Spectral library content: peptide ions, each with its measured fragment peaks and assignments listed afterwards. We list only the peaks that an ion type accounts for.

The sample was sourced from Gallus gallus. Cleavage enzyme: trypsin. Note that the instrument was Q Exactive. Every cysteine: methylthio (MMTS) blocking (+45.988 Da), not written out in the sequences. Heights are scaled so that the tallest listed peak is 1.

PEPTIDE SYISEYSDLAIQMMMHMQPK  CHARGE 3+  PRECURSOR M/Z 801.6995
102.054 0.05 imm E
104.053 0.05 imm M
110.072 0.25 imm H
136.076 0.37 imm Y
147.112 0.13 y1
201.121 0.13 IS internal
223.108 1.00 a2
229.118 0.05 DL internal
251.105 0.45 b2
269.107 0.19 MH internal
300.155 0.06 DLA internal
312.158 0.05 y5-17^2
316.150 0.08 SDL internal
355.197 0.05 y3-17
364.182 0.05 b3
387.188 0.07 SDLA internal
451.219 0.03 b4
503.255 0.05 y4
640.319 0.09 y5
771.362 0.06 y6
902.409 0.07 y7
1033.443 0.11 y8
1144.480 0.07 y9-17
1161.491 0.17 y9
1274.583 0.13 y10
1345.623 0.10 y11
Probability: 0.99